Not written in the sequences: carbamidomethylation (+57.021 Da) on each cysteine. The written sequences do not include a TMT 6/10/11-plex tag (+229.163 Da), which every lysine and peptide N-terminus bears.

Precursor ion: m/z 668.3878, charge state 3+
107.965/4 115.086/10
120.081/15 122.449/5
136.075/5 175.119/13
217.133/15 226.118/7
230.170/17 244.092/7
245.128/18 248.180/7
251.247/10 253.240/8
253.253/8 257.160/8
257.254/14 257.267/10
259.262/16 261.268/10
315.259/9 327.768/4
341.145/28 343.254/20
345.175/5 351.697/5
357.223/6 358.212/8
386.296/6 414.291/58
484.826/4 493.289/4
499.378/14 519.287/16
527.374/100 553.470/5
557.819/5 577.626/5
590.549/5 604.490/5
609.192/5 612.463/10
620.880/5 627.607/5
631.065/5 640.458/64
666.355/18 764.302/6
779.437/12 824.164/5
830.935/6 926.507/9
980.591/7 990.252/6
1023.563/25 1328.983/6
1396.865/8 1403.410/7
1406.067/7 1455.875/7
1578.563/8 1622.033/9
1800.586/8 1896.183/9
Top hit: LAIIPQDPFLFSGTVR
Confidence: 99%
Alternatives: none in contention
Mods: only the fixed ones
Chemical formula: C92[13C]4H152N21[15N]O24
Monoisotopic mass: 2002.1454 Da
Bond coverage: 10 of 15
From protein: ABC transporter domain-containing protein (MGAL_10B012727, A0A8B6FDH2)
Observed mass: 2002.142 Da
Order taken from the database: P5-D7, S12-V15
Annotation: b3 = 527.374 | b4 = 640.458 | b2 = 414.291 | PQD internal = 341.145 | y9 = 1023.563 | b1 = 343.254 | y6 = 666.355 | PF internal = 245.128 | tag ion = 230.170 | y5 = 519.287 | immonium F = 120.081 | PF-CO internal = 217.133 | a3 = 499.378 | y1 = 175.119 | y7 = 779.437 | a4 = 612.463 | y8 = 926.507 | a1 = 315.259 | PFL internal = 358.212 | y2-NH3 = 257.160 | PQ internal = 226.118 | QD internal = 244.092 | b7 = 980.591 | a2 = 386.296 | y3-H2O = 357.223 | SGTV internal = 345.175

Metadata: The sample under study is from Mytilus galloprovincialis. Digestion: trypsin. For these measurements the instrument was LTQ Orbitrap Elite.